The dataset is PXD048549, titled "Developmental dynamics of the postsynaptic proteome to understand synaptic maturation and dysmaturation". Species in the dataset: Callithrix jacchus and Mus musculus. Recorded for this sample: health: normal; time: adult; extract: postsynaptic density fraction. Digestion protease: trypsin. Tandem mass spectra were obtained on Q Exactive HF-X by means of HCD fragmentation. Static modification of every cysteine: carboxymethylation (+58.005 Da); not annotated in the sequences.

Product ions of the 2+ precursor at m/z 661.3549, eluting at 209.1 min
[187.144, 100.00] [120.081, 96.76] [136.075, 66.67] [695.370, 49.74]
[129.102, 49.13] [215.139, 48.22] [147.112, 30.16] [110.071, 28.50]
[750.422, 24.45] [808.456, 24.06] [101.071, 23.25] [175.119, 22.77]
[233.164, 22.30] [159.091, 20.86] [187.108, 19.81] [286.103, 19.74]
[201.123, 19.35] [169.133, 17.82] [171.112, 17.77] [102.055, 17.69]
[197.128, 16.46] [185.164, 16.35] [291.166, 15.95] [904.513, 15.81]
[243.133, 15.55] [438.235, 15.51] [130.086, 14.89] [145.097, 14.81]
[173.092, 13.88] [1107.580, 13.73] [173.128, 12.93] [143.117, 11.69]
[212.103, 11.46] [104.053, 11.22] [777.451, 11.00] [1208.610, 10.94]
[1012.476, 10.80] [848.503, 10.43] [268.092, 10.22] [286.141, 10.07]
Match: TILEDPYVMLK
Conf.: possible, 60%
Could also be: none of these (possible, 40%)
Precursor neutral mass: 1320.695 Da
Peak identities:
| m/z | ion |
|---|---|
| 147.112 | y1 |
| 750.422 | y6 |
| 1107.580 | y9 |
| 215.139 | b2 |
| 129.102 | y1-H2O |
| 130.086 | y1-NH3 |
| 197.128 | b2-H2O |
| 187.144 | a2 |
| 102.055 | imm. E |
| 104.053 | imm. M |
| 136.075 | imm. Y |